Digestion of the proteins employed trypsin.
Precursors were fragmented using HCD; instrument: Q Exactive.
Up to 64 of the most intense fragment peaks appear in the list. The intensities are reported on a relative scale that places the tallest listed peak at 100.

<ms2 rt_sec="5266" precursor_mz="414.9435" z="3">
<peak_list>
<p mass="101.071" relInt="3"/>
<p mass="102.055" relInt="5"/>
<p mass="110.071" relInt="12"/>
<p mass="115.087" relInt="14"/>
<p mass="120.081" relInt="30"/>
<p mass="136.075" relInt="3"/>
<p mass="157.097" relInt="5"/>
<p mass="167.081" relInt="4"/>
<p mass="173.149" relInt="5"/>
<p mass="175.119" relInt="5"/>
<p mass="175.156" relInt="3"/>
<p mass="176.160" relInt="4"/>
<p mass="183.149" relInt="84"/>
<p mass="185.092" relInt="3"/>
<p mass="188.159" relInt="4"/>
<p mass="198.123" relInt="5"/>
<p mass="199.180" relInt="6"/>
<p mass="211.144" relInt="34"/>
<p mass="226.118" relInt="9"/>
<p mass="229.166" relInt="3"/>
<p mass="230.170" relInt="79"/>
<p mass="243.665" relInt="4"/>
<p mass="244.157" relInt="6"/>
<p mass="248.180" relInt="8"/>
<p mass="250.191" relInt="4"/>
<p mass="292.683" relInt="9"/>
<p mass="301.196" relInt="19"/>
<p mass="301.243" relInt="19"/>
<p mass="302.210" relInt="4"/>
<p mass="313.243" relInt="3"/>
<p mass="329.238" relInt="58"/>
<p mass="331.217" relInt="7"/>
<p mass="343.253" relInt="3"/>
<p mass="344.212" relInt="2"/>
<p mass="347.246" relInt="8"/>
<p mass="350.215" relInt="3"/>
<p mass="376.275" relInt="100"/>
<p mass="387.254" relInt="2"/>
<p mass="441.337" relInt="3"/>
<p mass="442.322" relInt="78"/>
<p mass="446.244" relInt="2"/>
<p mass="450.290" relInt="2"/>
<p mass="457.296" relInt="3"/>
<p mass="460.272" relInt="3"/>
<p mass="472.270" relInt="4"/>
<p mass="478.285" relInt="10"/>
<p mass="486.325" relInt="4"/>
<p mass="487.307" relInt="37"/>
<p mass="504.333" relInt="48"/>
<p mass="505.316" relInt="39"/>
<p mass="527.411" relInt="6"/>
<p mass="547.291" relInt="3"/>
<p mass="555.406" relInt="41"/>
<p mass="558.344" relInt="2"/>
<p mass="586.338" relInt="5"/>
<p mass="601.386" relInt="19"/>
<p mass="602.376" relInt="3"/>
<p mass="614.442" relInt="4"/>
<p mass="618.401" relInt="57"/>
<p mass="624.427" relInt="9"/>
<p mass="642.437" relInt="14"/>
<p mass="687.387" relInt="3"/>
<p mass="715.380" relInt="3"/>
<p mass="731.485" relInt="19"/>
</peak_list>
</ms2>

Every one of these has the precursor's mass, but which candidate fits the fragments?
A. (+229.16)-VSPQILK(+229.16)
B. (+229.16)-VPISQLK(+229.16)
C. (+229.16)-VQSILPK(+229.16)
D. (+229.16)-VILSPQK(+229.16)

(D)

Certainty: near certain
Fragment matches:
mz,ion
376.275,y1
230.170,tag ion
442.322,b2
329.238,b1
504.333,y2
555.406,b3
487.307,y2-NH3
301.196,y3^2
601.386,y3
301.243,a1
642.437,b4
292.683,y3-NH3^2
624.427,b4-H2O
226.118,internal PQ
527.411,a3
244.157,y2-NH3^2
157.097,internal SP-CO
198.123,internal PQ-CO
486.325,y2-H2O
614.442,a4
167.081,internal SP-H2O
101.071,Imm-Q
185.092,internal SP